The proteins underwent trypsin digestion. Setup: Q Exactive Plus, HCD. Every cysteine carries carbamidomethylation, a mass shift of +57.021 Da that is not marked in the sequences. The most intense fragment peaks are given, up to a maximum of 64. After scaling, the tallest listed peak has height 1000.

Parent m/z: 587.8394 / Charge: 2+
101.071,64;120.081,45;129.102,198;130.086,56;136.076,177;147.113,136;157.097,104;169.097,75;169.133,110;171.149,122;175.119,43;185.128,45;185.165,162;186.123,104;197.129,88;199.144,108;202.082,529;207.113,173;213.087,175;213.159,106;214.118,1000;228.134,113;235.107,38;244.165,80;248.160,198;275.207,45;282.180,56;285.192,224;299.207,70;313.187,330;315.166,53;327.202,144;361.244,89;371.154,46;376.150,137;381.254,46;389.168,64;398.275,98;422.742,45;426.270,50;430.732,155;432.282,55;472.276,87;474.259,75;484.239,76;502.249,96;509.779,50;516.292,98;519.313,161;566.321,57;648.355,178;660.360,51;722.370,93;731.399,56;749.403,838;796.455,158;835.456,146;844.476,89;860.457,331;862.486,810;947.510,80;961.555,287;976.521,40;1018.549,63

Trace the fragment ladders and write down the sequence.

Neutral precursor mass: 1173.664 Da, from m/z 587.8394 at charge 2+.

Beginning at water plus a proton (19.018), read the y ions from the C-terminus:
y1 147.113: +128.095 = K
y2 248.160: +101.047 = T
y3 361.244: +113.084 = L/I
y4 432.282: +71.038 = A
y5 519.313: +87.031 = S
y6 648.355: +129.042 = E
y7 749.403: +101.048 = T
y8 862.486: +113.083 = L/I
y9 961.555: +99.069 = V
Taking the last y ion from MH+ leaves 213.12 = perhaps G + R, or N + V (order unknown)

Stepping through the b ions from the N-terminus, beginning from a proton (1.007):
b(n) 214.118: +213.111 = perhaps G + R, or N + V (order unknown)
b(n) 313.187: +99.069 = V
b(n) 426.270: +113.083 = L/I

From these steps alone: <gap 213.111>VLTESALTK. L is written for L/I.

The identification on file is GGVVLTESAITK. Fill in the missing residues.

The gap of 213.111 is GGV, calculated 213.111.
Whole peptide: calculated 1173.661 Da, measured 1173.664.

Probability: 0.99
Fragment assignments: y1-H2O (129.102), y1-NH3 (130.086), y1 (147.113), internal GV (157.097), internal VV-CO (171.149), internal AI (185.128), internal VL-CO (185.165), a3 (186.123), internal VV (199.144), internal VL (213.159), b3 (214.118), y2 (248.160), a4 (285.192), b4 (313.187), y3 (361.244), internal TESA (389.168), a5 (398.275), y8-H2O^2 (422.742), b5 (426.270), y4 (432.282), y9-H2O^2 (472.276), y5 (519.313), y6 (648.355), y7-H2O (731.399), y7 (749.403), y8-H2O (844.476), y8 (862.486), y9 (961.555)